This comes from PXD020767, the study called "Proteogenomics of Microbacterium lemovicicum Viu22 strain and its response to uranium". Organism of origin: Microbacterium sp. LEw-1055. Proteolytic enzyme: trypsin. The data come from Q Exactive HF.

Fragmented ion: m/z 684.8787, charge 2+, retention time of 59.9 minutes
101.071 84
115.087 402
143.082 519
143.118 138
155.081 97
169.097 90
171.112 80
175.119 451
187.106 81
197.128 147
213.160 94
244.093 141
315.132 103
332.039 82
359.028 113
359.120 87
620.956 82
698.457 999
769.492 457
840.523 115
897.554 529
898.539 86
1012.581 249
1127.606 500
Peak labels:
- y1 +R, 175.119
- y6, 698.457
- y7 +A, 769.492
- y8 +A, 840.523
- y9 +G, 897.554
- y10 +D, 1012.581
- y11 +D, 1127.606
- b2 +AA, 143.082
- a2, 115.087
- int(AV-CO), 143.118
- int(AP), 169.097
- int(AV), 171.112
- int(VI), 213.160
- int(DGA), 244.093
- int(DGAA), 315.132
- int(DDGA), 359.120
Rank 1: AAVDDGAAPTVILR
Assignment confidence: 0.99
Also possible: none
Mods: none; Molecular formula: C59H101N17O20; Calculated monoisotopic mass: 1367.7409 Da; Precursor error: +1.4 ppm; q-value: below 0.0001; Precursor neutral mass: 1367.743 Da